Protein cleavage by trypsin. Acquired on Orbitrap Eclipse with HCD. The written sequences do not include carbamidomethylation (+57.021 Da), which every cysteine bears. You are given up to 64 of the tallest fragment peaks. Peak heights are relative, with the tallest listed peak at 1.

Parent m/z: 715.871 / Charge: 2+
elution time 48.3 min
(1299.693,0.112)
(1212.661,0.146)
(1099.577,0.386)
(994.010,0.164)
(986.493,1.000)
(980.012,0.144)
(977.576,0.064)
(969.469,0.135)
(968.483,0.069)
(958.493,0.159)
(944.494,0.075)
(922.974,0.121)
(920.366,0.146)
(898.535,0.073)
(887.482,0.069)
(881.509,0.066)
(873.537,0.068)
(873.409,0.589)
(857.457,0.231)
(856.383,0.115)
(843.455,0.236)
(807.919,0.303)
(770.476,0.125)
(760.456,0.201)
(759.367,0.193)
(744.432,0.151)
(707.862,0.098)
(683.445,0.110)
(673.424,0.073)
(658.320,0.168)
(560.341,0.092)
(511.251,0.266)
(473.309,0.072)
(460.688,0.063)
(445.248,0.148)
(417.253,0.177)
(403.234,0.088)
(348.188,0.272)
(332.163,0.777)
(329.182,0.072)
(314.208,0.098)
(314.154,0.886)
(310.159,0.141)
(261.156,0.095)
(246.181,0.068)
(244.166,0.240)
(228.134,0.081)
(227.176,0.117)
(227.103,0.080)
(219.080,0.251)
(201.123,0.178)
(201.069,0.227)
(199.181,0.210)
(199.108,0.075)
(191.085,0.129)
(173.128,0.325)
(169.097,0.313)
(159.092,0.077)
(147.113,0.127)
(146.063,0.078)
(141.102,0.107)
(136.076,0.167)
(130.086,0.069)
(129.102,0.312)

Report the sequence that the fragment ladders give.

Given a precursor m/z of 715.871 and a charge of 2+, the neutral mass equals 1429.727 Da.

Reading the y ions from the C-terminus, with water plus a proton (19.018) as the start:
y1 147.113: +128.095 = K
y2 261.156: +114.043 = N
y3 348.188: +87.032 = S
y4 511.251: +163.063 = Y
y5 658.320: +147.069 = F
y6 759.367: +101.047 = T
y7 873.409: +114.042 = N
y8 986.493: +113.084 = L/I
y9 1099.577: +113.084 = L/I
y10 1212.661: +113.084 = L/I
y11 1299.693: +87.032 = S
Step from the final y ion to the whole peptide (MH+): 131.04 = M

The b ladder begins at 1.007 (a proton) and is read from the N-terminus:
b2 219.080: +218.073 = a gap, perhaps A + M(+15.99), or M + S
b3 332.163: +113.083 = L/I
b4 445.248: +113.085 = L/I

With a calculated mass of 1429.728 Da, MSLIINTFYSNK is the matched peptide. Caveat: nothing in these steps tells L from I.

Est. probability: 99%
Peaks accounted for: {"y8": 986.493, "b3-H2O": 314.154, "b3": 332.163, "y7": 873.409, "y9": 1099.577, "int SL-CO": 173.128, "y1-H2O": 129.102, "y3": 348.188, "y4": 511.251, "b2": 219.080, "b2-H2O": 201.069, "int LI-CO": 199.181, "y6": 759.367, "int SL": 201.123, "a4": 417.253, "y5": 658.320, "Y immonium": 136.076, "b4": 445.248, "y10": 1212.661, "y8-NH3": 969.469, "a2": 191.085, "y1": 147.113, "int LI": 227.176, "y7-NH3": 856.383, "y11": 1299.693, "int SLI": 314.208, "y2": 261.156, "int IN": 228.134, "int INT": 329.182, "y8-H2O": 968.483, "y1-NH3": 130.086}